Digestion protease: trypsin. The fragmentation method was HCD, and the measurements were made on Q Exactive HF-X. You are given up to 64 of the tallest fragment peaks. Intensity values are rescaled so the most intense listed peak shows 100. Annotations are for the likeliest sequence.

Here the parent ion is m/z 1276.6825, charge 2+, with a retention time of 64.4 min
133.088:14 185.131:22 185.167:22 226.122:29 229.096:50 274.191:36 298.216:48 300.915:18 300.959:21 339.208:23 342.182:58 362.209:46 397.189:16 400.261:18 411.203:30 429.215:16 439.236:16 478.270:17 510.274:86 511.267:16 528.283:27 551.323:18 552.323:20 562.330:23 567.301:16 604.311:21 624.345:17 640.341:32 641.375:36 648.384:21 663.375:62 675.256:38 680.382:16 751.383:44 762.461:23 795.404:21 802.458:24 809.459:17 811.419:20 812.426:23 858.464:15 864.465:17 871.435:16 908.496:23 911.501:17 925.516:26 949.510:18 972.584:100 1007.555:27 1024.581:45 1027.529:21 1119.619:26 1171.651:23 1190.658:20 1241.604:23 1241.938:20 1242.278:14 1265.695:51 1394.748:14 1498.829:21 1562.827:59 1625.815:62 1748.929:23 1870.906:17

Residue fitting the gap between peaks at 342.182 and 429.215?
The distance between the peaks is 87.033, which fits the residue mass of serine (S), 87.032.

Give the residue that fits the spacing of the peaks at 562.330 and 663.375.
Observed 101.045, residue mass 101.048, matched to threonine (T).

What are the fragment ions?
ion	m/z
y3 +SQK	362.209
y5 +SI	562.330
y6 +T	663.375
y9 +PIV	972.584
y10 +M(+15.99)	1119.619
y11 +A	1190.658
y15	1562.827
y17 +SV	1748.929
b2 +NN	229.096
b3 +I	342.182
b4 +S	429.215
b5 +V	528.283
b6 +I	641.375
y15-CH4SO	1498.829
b4-H2O	411.203
b5-H2O	510.274
b6-NH3	624.345

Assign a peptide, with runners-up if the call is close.
NNISVIYSVGSDLAM(+15.99)PIVTSISQK (prob. 0.99)